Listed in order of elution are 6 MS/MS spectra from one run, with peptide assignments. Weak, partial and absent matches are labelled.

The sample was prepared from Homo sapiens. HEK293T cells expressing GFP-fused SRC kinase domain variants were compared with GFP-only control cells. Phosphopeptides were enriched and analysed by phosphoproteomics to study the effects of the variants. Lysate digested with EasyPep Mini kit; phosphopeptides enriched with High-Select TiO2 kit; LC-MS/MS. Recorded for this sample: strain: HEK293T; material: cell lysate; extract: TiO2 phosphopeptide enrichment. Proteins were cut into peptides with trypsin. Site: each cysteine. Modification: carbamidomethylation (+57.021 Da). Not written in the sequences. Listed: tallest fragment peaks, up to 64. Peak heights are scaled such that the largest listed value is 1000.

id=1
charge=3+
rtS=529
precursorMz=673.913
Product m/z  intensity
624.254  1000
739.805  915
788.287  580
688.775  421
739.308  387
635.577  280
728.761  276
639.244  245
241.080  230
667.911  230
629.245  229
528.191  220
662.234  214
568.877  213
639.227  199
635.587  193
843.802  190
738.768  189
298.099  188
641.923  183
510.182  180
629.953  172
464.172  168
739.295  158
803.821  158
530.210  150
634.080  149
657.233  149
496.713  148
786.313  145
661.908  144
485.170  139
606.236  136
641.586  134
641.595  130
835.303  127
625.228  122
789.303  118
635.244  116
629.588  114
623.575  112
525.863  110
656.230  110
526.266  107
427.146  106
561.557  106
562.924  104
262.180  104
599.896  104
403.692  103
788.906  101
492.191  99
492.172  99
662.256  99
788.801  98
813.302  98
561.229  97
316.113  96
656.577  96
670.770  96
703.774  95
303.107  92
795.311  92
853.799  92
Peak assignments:
496.713	y8(2+)
561.229	y9(2+) +E
788.287	y13(2+)
568.877	y14(3+) +E
316.113	b3 +EGE
624.254	y11-H3PO4(2+)
688.775	y12-H3PO4(2+)
728.761	y12-H2O(2+)
739.295	y13-H3PO4(2+)
803.821	y14-H3PO4(2+)
843.802	y14-H2O(2+)
298.099	b3-H2O
427.146	b4-H2O
528.191	b5-H2O
657.233	b6-H2O
667.911	parent-H2O(3+)
First choice: EGEETEGS(+79.97)EEDDKENDK
Estimated probability: 0.90
Alternative assignments: -

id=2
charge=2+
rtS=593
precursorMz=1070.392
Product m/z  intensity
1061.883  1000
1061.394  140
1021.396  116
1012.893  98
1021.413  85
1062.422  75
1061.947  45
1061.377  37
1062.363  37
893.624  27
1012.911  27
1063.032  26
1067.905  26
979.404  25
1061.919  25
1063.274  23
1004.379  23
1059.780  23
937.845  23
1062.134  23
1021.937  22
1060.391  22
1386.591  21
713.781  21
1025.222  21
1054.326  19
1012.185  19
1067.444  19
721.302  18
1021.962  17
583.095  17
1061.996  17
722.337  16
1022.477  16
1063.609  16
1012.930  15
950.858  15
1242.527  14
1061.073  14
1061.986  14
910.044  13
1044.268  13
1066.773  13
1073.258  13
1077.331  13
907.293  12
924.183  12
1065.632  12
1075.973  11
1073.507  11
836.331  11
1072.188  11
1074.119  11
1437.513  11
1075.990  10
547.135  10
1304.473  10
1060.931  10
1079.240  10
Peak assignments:
721.302	y6
836.331	y7 +D
1242.527	y10 +RYS
1304.473	b11
713.781	y12-H3PO4(2+)
1021.396	parent-H3PO4(2+)
1061.377	parent-H2O(2+)
1061.883	parent-NH3(2+)
First choice: QNGSNDS(+79.97)DRYSDNEEDSK
Estimated probability: 0.25
Alternative assignments: QNGSNDSDRYS(+79.97)DNEEDSK (0.15); QNGS(+79.97)NDSDRYSDNEEDSK (0.10); QNGSNDSDRY(+79.97)SDNEEDSK (0.05)

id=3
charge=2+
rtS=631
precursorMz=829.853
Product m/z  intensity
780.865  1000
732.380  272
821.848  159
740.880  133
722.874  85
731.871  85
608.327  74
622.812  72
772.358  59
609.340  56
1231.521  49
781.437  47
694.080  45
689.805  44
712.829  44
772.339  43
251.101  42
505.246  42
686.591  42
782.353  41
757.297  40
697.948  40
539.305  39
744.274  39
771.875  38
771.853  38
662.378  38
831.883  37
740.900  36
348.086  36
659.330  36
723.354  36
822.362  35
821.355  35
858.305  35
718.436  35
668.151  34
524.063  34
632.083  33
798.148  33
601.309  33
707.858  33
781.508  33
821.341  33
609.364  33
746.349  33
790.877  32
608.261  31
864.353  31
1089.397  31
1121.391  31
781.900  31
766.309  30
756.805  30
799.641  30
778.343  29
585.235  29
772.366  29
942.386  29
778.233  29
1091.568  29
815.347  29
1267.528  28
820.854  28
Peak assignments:
585.235	y5
539.305	b4
756.805	b13(2+)
864.353	y8-H2O
608.327	b5-H3PO4
1231.521	b11-NH3
780.865	parent-H3PO4(2+)
820.854	parent-H2O(2+)
821.341	parent-NH3(2+)
821.355	parent-H2O(2+) M+1
First choice: RRPES(+79.97)APAESSPS(+79.97)K
Estimated probability: 0.25
Alternative assignments: RRPES(+79.97)APAESS(+79.97)PSK (0.20); RRPESAPAESS(+79.97)PS(+79.97)K (0.15); RRPESAPAES(+79.97)S(+79.97)PSK (0.10)

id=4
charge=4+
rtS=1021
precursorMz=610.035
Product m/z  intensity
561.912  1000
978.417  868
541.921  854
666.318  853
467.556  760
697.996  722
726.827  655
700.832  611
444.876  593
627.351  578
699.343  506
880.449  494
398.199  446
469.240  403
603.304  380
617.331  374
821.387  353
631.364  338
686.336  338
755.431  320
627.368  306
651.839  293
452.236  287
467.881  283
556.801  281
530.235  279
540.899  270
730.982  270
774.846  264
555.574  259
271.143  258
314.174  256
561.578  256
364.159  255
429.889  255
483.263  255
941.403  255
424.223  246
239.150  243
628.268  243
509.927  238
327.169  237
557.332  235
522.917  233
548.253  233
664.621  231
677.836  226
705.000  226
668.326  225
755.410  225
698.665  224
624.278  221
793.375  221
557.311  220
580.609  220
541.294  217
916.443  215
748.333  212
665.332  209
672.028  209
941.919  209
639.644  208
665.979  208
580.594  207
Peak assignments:
603.304	y5
978.417	y8 +PPT(+79.97)
666.318	y11(2+) +PQK
561.578	y14(3+) +PSS(+79.97)
941.403	y17(2+) +AAG
627.351	b6
314.174	b6(2+)
755.410	b8 +AG
686.336	y6-H3PO4
880.449	y8-H3PO4
617.331	y11-H3PO4(2+)
700.832	y12-H3PO4(2+)
821.387	y15-H3PO4(2+)
271.143	int(QAA)
327.169	int(PTQ)
469.240	int(PTQAA)
First choice: TKPTQAAGPSS(+79.97)PQKPPT(+79.97)PEETK
Estimated probability: 0.85
Alternative assignments: -

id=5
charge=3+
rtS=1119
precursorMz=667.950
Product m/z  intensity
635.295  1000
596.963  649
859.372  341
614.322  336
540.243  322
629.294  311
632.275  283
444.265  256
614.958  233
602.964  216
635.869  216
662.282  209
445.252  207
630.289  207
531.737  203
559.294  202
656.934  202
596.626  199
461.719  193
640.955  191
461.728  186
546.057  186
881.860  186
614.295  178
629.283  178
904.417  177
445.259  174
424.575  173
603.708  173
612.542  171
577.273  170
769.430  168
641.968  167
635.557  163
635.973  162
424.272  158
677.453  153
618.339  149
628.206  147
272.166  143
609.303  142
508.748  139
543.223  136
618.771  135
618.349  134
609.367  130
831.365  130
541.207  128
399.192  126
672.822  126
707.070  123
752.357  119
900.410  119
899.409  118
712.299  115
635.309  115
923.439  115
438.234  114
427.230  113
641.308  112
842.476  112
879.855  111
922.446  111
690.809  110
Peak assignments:
444.265	y4
712.299	y6 +ST(+79.97)
922.446	y8 +PL
461.719	y8(2+)
859.372	y14(2+)
899.409	b7
427.230	y4-NH3
614.322	y6-H3PO4
904.417	y8-H2O
543.223	y9-H2O(2+)
540.243	b9-H3PO4(2+)
635.295	parent-H3PO4(3+)
662.282	parent-NH3(3+)
900.410	b7 M+1
First choice: M(+15.99)HIEKDET(+79.97)PLST(+79.97)PTAR
Estimated probability: 0.60
Alternative assignments: M(+15.99)HIEKDET(+79.97)PLS(+79.97)TPTAR (0.30)

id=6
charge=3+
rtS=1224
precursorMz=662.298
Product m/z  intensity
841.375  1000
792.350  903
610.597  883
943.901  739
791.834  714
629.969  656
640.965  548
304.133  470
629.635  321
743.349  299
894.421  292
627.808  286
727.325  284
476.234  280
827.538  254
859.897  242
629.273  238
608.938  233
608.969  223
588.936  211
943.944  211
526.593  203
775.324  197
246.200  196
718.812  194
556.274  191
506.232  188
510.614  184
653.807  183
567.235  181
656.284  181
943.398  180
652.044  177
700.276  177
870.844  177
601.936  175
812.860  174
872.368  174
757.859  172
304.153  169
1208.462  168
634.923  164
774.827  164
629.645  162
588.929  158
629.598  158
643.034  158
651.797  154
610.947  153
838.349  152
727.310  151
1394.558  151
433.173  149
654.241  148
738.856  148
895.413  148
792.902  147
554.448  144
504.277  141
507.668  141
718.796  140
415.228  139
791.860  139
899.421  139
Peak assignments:
476.234	y4
727.325	y12(2+)
791.834	y13(2+) +E
841.375	y14(2+) +V
943.398	y16(2+) +GM(+15.99)
629.273	y16(3+)
304.133	b3 +VGM(+15.99)
627.808	y11-H3PO4(2+)
718.812	y12-NH3(2+)
894.421	y16-H3PO4(2+)
629.635	parent-H3PO4(3+)
640.965	parent-CH4SO(3+)
656.284	parent-H2O(3+)
433.173	int(GM(+15.99)VE)
629.969	parent-H3PO4(3+) M+1
First choice: VGM(+15.99)VETNS(+79.97)QDRPVDDVK
Estimated probability: 0.85
Alternative assignments: -